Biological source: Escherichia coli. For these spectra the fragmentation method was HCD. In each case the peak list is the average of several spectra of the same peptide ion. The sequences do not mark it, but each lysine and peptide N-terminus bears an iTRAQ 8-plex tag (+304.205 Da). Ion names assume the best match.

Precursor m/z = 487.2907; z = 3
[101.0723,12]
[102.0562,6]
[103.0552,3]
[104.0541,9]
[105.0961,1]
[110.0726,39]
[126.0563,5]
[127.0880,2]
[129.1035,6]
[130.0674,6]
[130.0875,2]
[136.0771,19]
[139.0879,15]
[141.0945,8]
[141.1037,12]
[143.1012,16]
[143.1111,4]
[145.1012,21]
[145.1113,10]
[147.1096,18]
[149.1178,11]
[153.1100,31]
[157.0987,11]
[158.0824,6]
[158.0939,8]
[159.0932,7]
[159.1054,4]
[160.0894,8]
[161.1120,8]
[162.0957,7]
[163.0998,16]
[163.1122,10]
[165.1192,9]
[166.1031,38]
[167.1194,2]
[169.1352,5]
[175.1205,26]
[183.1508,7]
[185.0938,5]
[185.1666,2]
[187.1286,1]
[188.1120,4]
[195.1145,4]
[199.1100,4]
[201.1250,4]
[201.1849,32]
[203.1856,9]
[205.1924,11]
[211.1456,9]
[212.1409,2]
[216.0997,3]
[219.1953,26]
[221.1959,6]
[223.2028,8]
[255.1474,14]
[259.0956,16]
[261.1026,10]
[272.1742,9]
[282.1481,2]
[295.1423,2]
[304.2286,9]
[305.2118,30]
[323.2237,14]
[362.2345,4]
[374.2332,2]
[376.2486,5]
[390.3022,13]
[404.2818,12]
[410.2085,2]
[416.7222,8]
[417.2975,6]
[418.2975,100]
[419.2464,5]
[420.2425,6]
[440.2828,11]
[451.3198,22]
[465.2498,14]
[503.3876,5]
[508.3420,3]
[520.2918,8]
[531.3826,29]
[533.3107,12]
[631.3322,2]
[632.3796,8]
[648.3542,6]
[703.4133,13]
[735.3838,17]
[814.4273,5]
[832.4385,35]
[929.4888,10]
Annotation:
101.0723: Q immonium
158.0939: y1-NH3
175.1205: y1
255.1474: y2-NH3
272.1742: y2
282.1481: int(PPS)
305.2118: tag ion
390.3022: a1
410.2085: int(PPSQ)
416.7222: y7²⁺
418.2975: b1
419.2464: y3
465.2498: y8²⁺
503.3876: a2
520.2918: y4
531.3826: b2
648.3542: y5
735.3838: y6
814.4273: y7-H2O
832.4385: y7
929.4888: y8
Peptide: LIPPSQTFPR
ID confidence: 0.99
Formula: C61[13C]7H110N17[15N]O17
Share of listed intensity explained: 35%
Backbone bonds with an ion: 9 of 9
Organism: Escherichia coli
Order not shown by the fragments: none